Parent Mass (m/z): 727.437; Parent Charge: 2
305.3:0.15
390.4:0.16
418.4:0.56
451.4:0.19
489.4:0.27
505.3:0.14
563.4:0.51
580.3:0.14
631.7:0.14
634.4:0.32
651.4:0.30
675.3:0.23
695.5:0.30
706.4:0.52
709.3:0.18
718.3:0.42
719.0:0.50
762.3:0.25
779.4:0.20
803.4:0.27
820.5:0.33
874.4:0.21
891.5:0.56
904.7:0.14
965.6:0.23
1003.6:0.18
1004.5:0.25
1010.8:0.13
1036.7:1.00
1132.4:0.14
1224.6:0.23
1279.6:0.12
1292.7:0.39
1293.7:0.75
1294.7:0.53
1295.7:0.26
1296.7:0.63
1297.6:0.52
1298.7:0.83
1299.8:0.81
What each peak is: 451.4 = y1, 580.3 = y2, 651.4 = y3, 965.6 = y5, 1036.7 = y6, 418.4 = b1, 489.4 = b2, 803.4 = b4, 1003.6 = b6, 563.4 = y2-NH3, 390.4 = a1 or y4²⁺, 718.3 = prec-H2O²⁺
Best match: [+304.2071]-LAWQAEK[+304.2071]
P(correct): 0.99
Alternative assignments: -
Mods: a TMTpro tag on the N-terminus and a TMTpro tag on K7
Chemical formula: C55[13C]14H110N12[15N]4O17
Monoisotopic mass: 1452.8586 Da
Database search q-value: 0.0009
From protein: Leucine zipper putative tumor suppressor 2 (LZTS2, Q9BRK4)
Protein positions: 601-607
Species: Homo sapiens
Measured neutral mass: 1452.859 Da

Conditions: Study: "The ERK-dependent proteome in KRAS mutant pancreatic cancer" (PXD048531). The sample was sourced from Homo sapiens. The sample: material: cultured cells; health: pancreatic ductal adenocarcinoma (KRAS mutant); extract: total peptides (global proteome); multiplexed conditions: SCH772984 1 uM vs vehicle (DMSO), 1 h and 24 h; fraction: 16. The proteins were cleaved with trypsin. The measurements used Orbitrap Fusion Lumos as the mass spectrometer and CID for fragmentation. Fragment masses are of low resolution, good to about 0.5 m/z.